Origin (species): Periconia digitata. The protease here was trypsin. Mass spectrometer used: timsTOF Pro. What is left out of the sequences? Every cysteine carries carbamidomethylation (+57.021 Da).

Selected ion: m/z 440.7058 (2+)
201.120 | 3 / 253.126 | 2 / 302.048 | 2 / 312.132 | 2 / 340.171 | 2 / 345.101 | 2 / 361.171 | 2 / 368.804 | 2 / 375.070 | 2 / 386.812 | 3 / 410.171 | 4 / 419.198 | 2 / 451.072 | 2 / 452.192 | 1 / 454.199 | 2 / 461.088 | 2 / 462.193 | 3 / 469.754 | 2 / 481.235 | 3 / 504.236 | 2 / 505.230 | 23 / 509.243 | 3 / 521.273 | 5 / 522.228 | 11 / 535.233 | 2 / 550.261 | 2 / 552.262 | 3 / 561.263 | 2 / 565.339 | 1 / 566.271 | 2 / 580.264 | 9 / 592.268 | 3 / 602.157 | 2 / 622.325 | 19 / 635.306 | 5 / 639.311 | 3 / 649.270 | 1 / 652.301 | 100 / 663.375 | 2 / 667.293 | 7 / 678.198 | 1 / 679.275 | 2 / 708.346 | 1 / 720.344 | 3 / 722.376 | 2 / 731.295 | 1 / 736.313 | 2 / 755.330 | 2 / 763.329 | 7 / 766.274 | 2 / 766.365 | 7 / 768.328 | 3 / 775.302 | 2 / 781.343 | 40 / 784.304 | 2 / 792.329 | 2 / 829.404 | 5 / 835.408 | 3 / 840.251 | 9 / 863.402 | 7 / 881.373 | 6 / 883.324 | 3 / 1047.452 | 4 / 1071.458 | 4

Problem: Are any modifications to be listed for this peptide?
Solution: None.

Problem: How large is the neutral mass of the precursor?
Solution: Neutral mass: 879.397 Da; formula: (m/z − 1.00728) × 2.

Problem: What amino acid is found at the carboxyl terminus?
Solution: The residue is arginine (R).

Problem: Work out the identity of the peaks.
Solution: 505.23 y5; 253.13 y5^2; 652.30 y6; 781.34 y7; 649.27 b6; 763.33 y7-18; 201.12 a2

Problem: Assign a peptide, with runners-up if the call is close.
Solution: VEFSADGR - 0.90